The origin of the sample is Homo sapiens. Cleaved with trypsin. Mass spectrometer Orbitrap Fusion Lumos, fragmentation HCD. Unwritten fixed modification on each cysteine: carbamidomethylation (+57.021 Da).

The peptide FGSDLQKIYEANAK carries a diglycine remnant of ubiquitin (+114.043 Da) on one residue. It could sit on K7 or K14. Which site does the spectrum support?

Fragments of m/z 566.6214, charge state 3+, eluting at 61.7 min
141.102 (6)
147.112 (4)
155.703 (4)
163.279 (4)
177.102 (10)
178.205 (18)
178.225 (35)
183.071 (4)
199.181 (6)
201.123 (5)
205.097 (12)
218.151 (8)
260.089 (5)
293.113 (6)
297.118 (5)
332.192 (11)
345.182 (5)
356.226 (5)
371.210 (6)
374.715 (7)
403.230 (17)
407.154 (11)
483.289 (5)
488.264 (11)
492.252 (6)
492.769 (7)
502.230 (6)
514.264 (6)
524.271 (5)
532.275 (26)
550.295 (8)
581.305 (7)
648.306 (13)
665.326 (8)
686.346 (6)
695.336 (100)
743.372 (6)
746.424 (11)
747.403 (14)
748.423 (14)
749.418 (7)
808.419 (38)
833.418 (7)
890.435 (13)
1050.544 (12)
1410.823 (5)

The residue carrying it is K7: FGSDLQK(gg)IYEANAK. It is K7, and not K14, that fits y5 at 532.275, y6 at 695.336 and y7 at 808.419.

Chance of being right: 99%
Peaks accounted for: 147.112 = y1, 218.151 = y2, 332.192 = y3, 403.230 = y4, 532.275 = y5, 695.336 = y6, 808.419 = y7, 1050.544 = y8, 205.097 = b2, 407.154 = b4, 648.306 = b6, 890.435 = b7, 201.123 = y2-NH3, 514.264 = y5-H2O, 581.305 = y9-NH3(2+), 502.230 = b5-H2O, 177.102 = a2, 260.089 = int(GSD), 293.113 = int(YE), 356.226 = int(K(gg)I)